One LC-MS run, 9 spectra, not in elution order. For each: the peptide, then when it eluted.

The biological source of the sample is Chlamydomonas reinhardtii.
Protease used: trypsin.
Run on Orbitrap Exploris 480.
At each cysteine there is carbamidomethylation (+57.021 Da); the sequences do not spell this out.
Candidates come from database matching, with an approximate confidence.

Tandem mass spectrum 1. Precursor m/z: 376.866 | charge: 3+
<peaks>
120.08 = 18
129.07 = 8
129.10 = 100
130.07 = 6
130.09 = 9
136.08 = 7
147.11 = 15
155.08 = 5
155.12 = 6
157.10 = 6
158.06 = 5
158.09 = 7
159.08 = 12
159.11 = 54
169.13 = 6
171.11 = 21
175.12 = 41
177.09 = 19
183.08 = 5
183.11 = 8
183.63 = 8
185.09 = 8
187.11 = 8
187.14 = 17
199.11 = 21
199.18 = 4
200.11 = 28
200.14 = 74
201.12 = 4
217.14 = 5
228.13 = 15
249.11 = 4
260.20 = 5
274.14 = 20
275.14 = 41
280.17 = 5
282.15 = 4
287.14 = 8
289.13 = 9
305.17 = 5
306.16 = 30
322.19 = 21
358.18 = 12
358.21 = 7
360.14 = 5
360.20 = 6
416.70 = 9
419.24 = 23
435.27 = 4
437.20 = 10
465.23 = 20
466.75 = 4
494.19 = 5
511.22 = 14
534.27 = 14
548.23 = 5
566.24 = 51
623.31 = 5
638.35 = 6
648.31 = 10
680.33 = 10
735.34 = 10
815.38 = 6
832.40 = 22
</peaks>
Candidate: AKPPSNDLMR 99%
Annotated peaks: 158.09 = y1-17, 175.12 = y1, 183.11 = b2-17, 200.14 = b2, 280.17 = b3-17, 282.15 = PPS internal, 289.13 = y2-17, 306.16 = y2, 416.70 = y7^2, 419.24 = y3, 465.23 = y8^2, 511.22 = PPSND internal, 534.27 = y4, 648.31 = y5, 735.34 = y6, 815.38 = y7-17, 832.40 = y7
tR = 25.9 min

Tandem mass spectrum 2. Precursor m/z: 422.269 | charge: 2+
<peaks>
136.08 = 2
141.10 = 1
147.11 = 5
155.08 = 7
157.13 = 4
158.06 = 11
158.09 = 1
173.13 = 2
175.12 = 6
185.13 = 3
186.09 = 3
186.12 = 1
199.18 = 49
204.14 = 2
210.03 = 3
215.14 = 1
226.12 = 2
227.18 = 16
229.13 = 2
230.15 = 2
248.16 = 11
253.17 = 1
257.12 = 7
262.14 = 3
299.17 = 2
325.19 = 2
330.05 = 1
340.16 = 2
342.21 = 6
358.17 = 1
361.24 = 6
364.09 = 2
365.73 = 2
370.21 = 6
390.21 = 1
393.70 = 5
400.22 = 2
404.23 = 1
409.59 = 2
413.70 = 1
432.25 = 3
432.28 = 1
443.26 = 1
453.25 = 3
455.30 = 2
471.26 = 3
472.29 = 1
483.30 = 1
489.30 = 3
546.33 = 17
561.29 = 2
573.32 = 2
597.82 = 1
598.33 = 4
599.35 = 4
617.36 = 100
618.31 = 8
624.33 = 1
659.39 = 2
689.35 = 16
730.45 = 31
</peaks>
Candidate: ILAGGALTK 99%
Annotated peaks: 147.11 = y1, 157.13 = LA-28 internal, 185.13 = LA internal, 186.09 = AGG internal, 199.18 = a2, 215.14 = LT internal, 227.18 = b2, 230.15 = y2-18, 248.16 = y2, 257.12 = AGGA internal, 299.17 = LAGG internal, 361.24 = y3, 365.73 = y8^2, 432.28 = y4, 455.30 = a6, 483.30 = b6, 489.30 = y5, 546.33 = y6, 599.35 = y7-18, 617.36 = y7, 730.45 = y8
tR = 37.2 min

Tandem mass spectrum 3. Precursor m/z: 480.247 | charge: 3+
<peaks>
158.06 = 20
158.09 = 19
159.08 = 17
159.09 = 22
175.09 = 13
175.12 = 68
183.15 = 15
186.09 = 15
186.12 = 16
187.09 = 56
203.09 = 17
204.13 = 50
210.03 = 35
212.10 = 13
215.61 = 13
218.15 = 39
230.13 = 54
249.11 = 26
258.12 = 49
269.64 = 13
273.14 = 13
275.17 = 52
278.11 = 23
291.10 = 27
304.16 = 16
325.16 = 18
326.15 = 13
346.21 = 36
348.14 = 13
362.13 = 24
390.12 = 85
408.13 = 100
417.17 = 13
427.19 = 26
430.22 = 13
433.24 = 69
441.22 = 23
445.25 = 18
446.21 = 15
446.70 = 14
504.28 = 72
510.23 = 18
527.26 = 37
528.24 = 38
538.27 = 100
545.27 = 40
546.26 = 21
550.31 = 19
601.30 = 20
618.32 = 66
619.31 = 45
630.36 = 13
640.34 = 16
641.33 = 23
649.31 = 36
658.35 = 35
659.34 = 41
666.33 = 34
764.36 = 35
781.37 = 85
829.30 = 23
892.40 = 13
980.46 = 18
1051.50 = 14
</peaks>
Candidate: KSNNTIYNASAAGK 99%
Annotated peaks: 186.12 = y2-18, 204.13 = y2, 273.14 = b5^2, 275.17 = y3, 346.21 = y4, 417.17 = SNNT internal, 427.19 = b4-17, 433.24 = y5, 504.28 = y6, 527.26 = b5-18, 528.24 = b5-17, 545.27 = b5, 601.30 = y7-17, 618.32 = y7, 630.36 = a6, 640.34 = b6-18, 641.33 = b6-17, 658.35 = b6, 764.36 = y8-17
Further peaks fit a co-eluting peptide: AWMAAQDQPHER, 3+, precursor 480.55. Ions: 175.12 = y1, 258.12 = b2, 304.16 = y2, 441.22 = y3, 538.27 = y4, 666.33 = y5, 980.46 = y8, 1051.50 = y9
tR = 23.4 min

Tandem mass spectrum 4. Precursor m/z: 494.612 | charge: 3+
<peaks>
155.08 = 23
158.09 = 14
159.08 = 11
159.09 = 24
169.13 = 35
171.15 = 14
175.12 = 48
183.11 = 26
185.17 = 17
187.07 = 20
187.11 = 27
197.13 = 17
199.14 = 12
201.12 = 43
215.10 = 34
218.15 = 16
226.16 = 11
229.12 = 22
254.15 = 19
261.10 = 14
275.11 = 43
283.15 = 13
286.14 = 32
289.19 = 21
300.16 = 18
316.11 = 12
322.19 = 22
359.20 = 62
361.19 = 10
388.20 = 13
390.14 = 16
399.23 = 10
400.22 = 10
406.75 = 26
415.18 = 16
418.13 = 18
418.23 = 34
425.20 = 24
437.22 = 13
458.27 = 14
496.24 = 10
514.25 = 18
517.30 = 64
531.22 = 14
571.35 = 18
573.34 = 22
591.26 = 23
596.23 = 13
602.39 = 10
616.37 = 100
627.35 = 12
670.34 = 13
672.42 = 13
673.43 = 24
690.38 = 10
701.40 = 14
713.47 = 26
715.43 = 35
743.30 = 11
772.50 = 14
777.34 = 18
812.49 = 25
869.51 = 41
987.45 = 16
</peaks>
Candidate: EVVDAVGPVVVEAAK 99%
Annotated peaks: 201.12 = a2, 218.15 = y2, 229.12 = b2, 254.15 = VGP internal, 286.14 = VDA internal, 289.19 = y3, 300.16 = VEA internal, 399.23 = VVEA internal, 400.22 = y4-18, 406.75 = y8^2, 418.23 = y4, 425.20 = b4-18, 496.24 = b5-18, 514.25 = b5, 517.30 = y5, 616.37 = y6, 670.34 = b7, 715.43 = y7, 812.49 = y8, 869.51 = y9
tR = 68.9 min

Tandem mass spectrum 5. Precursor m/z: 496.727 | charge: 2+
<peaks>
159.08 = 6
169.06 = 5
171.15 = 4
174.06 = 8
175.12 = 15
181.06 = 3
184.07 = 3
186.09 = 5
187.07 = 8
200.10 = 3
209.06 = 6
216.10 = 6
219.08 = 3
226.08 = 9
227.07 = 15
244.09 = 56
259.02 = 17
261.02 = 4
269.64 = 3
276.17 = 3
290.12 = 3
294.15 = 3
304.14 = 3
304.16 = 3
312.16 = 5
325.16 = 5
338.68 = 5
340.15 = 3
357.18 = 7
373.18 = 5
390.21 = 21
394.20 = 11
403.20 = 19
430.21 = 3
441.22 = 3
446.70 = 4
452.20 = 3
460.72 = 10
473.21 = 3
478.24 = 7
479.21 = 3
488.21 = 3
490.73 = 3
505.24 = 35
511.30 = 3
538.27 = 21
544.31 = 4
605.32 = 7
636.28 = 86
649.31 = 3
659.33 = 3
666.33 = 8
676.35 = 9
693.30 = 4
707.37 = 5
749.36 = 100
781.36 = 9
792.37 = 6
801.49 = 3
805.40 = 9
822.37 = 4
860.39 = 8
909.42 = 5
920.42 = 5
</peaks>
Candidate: DQLMDNTR 99%
Annotated peaks: 175.12 = y1, 216.10 = a2, 226.08 = b2-18, 227.07 = b2-17, 244.09 = b2, 276.17 = y2, 340.15 = b3-17, 357.18 = b3, 373.18 = y3-17, 390.21 = y3, 430.21 = y7-18^2, 505.24 = y4, 636.28 = y5, 749.36 = y6, 860.39 = y7-17
tR = 24.5 min

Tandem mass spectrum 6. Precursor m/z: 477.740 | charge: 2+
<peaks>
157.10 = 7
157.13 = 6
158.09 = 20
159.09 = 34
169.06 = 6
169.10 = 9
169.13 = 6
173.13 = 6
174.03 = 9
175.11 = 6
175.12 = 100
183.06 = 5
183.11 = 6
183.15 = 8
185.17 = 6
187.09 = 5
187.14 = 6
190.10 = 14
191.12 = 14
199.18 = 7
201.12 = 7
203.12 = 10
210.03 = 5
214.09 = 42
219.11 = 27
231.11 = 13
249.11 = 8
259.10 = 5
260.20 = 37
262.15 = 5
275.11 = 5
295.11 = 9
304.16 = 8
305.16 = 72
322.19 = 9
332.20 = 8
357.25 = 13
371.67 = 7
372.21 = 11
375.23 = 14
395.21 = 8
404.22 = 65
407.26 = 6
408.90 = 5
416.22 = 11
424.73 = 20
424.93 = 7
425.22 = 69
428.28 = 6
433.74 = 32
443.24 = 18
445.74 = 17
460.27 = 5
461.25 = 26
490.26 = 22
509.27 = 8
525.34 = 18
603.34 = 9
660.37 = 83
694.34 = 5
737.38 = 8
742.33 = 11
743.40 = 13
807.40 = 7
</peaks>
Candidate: FM[+15.9949]GIDLSR 99%
Annotated peaks: 158.09 = y1-17, 175.12 = y1, 231.11 = b2-64, 262.15 = y2, 295.11 = b2, 375.23 = y3, 445.74 = p-64^2, 490.26 = y4, 603.34 = y5, 660.37 = y6, 743.40 = y7-64, 807.40 = y7
tR = 55.4 min

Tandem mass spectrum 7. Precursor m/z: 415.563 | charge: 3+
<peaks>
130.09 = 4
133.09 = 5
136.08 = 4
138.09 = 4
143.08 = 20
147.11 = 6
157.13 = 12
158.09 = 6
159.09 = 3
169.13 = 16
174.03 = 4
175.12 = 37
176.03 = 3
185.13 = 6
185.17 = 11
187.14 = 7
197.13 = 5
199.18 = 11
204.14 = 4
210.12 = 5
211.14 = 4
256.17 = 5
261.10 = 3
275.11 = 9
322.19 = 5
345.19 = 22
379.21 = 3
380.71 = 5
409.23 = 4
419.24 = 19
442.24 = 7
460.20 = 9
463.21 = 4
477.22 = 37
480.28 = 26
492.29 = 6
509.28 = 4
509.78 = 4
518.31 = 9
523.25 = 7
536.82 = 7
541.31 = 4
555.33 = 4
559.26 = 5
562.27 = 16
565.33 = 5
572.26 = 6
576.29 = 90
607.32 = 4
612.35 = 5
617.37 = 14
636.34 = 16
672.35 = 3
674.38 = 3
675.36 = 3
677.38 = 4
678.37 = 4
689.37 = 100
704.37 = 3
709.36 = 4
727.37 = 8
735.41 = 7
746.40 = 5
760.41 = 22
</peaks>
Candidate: DGIVRADVPFR 99%
Annotated peaks: 158.09 = y1-17, 175.12 = y1, 210.12 = y3^2, 322.19 = y2, 419.24 = y3, 442.24 = VRAD internal, 480.28 = y8^2, 518.31 = y4, 536.82 = y9^2, 541.31 = b5, 565.33 = y10^2, 612.35 = b6, 704.37 = y6, 709.36 = b7-18, 727.37 = b7
tR = 58.0 min

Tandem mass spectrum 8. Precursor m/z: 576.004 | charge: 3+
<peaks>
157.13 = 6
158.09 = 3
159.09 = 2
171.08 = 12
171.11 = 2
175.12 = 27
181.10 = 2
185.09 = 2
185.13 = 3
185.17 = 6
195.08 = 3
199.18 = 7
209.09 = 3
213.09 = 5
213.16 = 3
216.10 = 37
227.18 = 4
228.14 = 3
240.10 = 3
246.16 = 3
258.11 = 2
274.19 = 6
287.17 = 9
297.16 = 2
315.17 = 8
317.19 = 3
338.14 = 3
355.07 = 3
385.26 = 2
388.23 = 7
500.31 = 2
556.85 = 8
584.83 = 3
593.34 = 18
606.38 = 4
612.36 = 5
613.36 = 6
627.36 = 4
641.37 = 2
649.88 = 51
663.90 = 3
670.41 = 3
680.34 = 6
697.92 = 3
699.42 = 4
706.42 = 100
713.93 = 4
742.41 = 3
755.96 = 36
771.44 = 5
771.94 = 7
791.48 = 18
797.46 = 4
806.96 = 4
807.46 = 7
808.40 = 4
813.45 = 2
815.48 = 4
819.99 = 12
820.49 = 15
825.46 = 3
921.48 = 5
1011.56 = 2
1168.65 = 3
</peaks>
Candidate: SGAVLLDVRLADKAAAR 99%
Annotated peaks: 157.13 = LA-28 internal, 158.09 = y1-17, 171.11 = AV internal, 175.12 = y1, 185.13 = LA internal, 185.17 = VL-28 internal, 199.18 = LL-28 internal, 213.16 = VL internal, 216.10 = b3, 227.18 = LL internal, 228.14 = GAV internal, 246.16 = y2, 287.17 = a4, 297.16 = b4-18, 315.17 = b4, 317.19 = y3, 388.23 = y4, 584.83 = y11-17^2, 593.34 = y11^2, 641.37 = y12-17^2, 649.88 = y12^2, 706.42 = y13^2, 755.96 = y14^2, 791.48 = y15^2, 797.46 = y8-18, 815.48 = y8, 819.99 = y16^2, 820.49 = y16^2 isotope, 1168.65 = y11-17
tR = 47.9 min

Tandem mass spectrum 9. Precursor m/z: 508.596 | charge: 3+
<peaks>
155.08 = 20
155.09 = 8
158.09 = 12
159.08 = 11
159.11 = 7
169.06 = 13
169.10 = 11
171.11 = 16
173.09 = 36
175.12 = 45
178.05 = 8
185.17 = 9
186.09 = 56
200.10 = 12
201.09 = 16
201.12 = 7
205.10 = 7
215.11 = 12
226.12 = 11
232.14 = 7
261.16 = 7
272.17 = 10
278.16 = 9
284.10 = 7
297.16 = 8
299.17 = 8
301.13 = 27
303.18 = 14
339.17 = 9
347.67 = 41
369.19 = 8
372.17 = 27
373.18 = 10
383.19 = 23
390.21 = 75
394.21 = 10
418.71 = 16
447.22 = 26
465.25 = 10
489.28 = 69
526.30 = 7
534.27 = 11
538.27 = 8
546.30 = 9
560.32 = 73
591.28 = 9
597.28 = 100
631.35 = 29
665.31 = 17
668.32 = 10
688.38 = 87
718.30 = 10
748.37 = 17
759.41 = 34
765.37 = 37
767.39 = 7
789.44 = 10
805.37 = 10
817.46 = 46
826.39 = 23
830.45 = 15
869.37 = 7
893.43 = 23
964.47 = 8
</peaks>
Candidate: YHAPAGPAAGAAVSAGR 99%
Annotated peaks: 155.08 = GP internal, 158.09 = y1-17, 159.08 = SA internal, 169.10 = AP internal, 171.11 = AV internal, 175.12 = y1, 200.10 = AAG internal, 215.11 = y2-17, 226.12 = PAG internal, 232.14 = y2, 297.16 = APAG internal, 299.17 = GAAV internal, 301.13 = b2, 303.18 = y3, 347.67 = b7^2, 372.17 = b3, 373.18 = y4-17, 383.19 = b8^2, 390.21 = y4, 394.21 = PAGPA internal, 418.71 = b9^2, 447.22 = b10^2, 465.25 = PAGPAA internal, 489.28 = y5, 560.32 = y6, 597.28 = b6, 631.35 = y7, 688.38 = y8, 759.41 = y9, 765.37 = b8, 830.45 = y10, 893.43 = b10, 964.47 = b11
tR = 32.3 min